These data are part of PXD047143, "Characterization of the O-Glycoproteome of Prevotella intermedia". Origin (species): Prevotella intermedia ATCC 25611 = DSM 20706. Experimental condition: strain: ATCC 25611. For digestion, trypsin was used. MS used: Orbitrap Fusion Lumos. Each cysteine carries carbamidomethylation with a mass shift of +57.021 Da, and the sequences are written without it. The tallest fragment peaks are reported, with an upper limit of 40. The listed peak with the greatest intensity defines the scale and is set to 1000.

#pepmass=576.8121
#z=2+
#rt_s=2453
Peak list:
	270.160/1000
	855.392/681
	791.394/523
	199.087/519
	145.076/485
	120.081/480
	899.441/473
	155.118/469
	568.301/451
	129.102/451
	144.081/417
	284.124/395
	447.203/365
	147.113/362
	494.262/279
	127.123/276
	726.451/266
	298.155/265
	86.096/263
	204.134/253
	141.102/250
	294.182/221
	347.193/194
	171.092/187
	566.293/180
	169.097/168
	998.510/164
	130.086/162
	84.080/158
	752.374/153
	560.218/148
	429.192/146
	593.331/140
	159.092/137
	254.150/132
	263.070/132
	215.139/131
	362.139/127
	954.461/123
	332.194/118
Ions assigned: y1 +K at 147.11 | y2 +G at 204.13 | y3 +Q at 332.19 | y5 +SF at 566.29 | y6 +W at 752.37 | y7 +F at 899.44 | y8 +V at 998.51 | b1 +[+26.0157]-K at 155.12 | y1-H2O at 129.10 | y1-NH3 at 130.09 | a1 at 127.12 | parent-NH3++ at 568.30 | K-NH3 immonium at 84.08 | F immonium at 120.08 | W immonium at 159.09
Peptide matches:
#1 [+26.0157]-KVFWSFQGK, 85%
#2 something unlisted, 15%
Precursor error: -2.7 ppm
Matched intensity: 36%
Bond coverage: 7 of 8
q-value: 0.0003
Observed mass: 1151.610 Da
Stretches of unproven order: S5-F6